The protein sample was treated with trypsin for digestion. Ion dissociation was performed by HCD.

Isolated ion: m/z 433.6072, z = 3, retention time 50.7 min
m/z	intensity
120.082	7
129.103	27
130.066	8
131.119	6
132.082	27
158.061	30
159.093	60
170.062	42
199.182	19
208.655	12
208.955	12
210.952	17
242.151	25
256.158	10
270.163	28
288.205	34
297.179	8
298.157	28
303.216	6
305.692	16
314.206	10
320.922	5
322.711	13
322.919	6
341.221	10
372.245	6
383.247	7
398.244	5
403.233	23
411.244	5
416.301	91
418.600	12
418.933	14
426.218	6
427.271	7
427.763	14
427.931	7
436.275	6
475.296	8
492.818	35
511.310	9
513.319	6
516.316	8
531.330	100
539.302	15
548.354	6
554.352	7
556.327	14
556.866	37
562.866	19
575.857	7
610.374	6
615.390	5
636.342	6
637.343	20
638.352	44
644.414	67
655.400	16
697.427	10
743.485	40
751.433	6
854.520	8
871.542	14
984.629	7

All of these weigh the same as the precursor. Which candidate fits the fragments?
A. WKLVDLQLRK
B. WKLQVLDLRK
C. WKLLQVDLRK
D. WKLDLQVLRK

B = WKLQVLDLRK. The b and y ions that match come to 8 for A, 15 for B, 9 for C and 8 for D.

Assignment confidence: confident, 99%
Fragment annotation: y4 at 531.330; y3 at 416.301; y5 at 644.414; imm W at 159.093; y6 at 743.485; y9²⁺ at 556.866; y8²⁺ at 492.818; b2-NH3 at 298.157; y1-H2O at 129.103; int LQ at 242.151; b5 at 655.400; b4-NH3 at 539.302; b4 at 556.327; y7-NH3²⁺ at 427.763; y7 at 871.542; y5²⁺ at 322.711; y3²⁺ at 208.655; int LQV at 341.221; y7-NH3 at 854.520; prec-NH3³⁺ at 427.931; y8 at 984.629; y7-H2O²⁺ at 427.271; y6²⁺ at 372.245; y9-NH3²⁺ at 548.354; y7²⁺ at 436.275; y2 at 303.216; y4-H2O at 513.319; b3-NH3 at 411.244